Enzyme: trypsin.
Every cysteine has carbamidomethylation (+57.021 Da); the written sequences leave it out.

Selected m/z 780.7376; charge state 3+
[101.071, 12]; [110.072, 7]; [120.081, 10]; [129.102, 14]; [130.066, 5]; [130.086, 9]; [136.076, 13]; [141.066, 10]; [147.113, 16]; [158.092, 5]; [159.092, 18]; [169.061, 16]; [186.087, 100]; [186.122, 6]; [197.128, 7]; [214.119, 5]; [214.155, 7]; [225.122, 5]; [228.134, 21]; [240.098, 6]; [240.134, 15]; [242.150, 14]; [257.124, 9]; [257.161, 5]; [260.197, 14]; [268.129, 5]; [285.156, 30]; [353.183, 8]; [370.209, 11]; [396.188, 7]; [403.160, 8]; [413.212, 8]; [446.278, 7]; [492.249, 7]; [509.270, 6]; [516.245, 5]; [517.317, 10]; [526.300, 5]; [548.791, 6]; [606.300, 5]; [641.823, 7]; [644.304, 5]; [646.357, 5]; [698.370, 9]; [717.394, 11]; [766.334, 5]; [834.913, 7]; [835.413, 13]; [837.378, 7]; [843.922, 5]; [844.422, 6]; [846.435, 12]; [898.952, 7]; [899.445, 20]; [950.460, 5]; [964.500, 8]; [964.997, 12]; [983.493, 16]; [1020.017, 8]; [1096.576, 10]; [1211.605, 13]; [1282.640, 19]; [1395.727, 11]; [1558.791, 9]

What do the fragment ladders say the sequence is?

For precursor m/z 780.7376 and charge 3+: neutral mass 2339.191 Da.

y ions, from the C-terminus, starting at water plus a proton (19.018):
y1 147.113: +128.095 = K
y2 260.197: +113.084 = L/I
y3 446.278: +186.081 = W
y4 517.317: +71.039 = A
y5 646.357: +129.040 = E
y6 717.394: +71.037 = A
y7 846.435: +129.041 = E
y8 983.493: +137.058 = H
y9 1096.576: +113.083 = L/I
y10 1211.605: +115.029 = D
y11 1282.640: +71.035 = A
y12 1395.727: +113.087 = L/I
y13 1558.791: +163.064 = Y
Mass difference, last y ion to MH+: 781.41 = a stretch that the mass alone does not identify

b ladder, starting at 1.007 for a proton, read from the N-terminus:
b2 186.087: +185.080 = a gap that could be A + N, or G + Q
b3 285.156: +99.069 = V
b4 413.212: +128.056 = Q
b5 526.300: +113.088 = L/I

The complement of y 1558.791 lies 256.11 from b 526.300: maybe Q + Q

So far the sequence reads <gap 185.080>VQL<gap 256.11>YLADLHEAEAWLK, with masses in place of the unread parts. L is written for L/I.

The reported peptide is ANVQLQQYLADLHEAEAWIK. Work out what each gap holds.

AN weighs 185.080, for the gap of 185.080.
QQ weighs 256.117, for the gap of 256.11.
Its calculated mass is 2339.191 Da, and the precursor gives 2339.191.

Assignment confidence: 99%
Fragment assignments: {"Q immonium": 101.07, "H immonium": 110.07, "y1-H2O": 129.10, "y1-NH3": 130.09, "Y immonium": 136.08, "y1": 147.11, "a2": 158.09, "W immonium": 159.09, "b2-NH3": 169.06, "b2": 186.09, "int(NV-CO)": 186.12, "int(NV)": 214.12, "int(QL-CO)": 214.16, "int(VQ)": 228.13, "int(QL)": 242.15, "int(QQ)": 257.12, "a3": 257.16, "y2": 260.20, "b3-NH3": 268.13, "b3": 285.16, "int(QLQ)": 370.21, "b4-NH3": 396.19, "b4": 413.21, "y3": 446.28, "y8 2+": 492.25, "b5-NH3": 509.27, "y4": 517.32, "b5": 526.30, "y9 2+": 548.79, "y10 2+": 606.30, "y11 2+": 641.82, "y5": 646.36, "y12 2+": 698.37, "y6": 717.39, "y14-H2O 2+": 834.91, "y14-NH3 2+": 835.41, "y14 2+": 843.92, "y14 2+ 13C": 844.42, "y7": 846.44, "y15-H2O 2+": 898.95, "y15-NH3 2+": 899.45, "y16 2+": 964.50, "y16 2+ 13C": 965.00, "y8": 983.49, "y17-NH3 2+": 1020.02, "y9": 1096.58, "y10": 1211.61, "y11": 1282.64, "y12": 1395.73, "y13": 1558.79}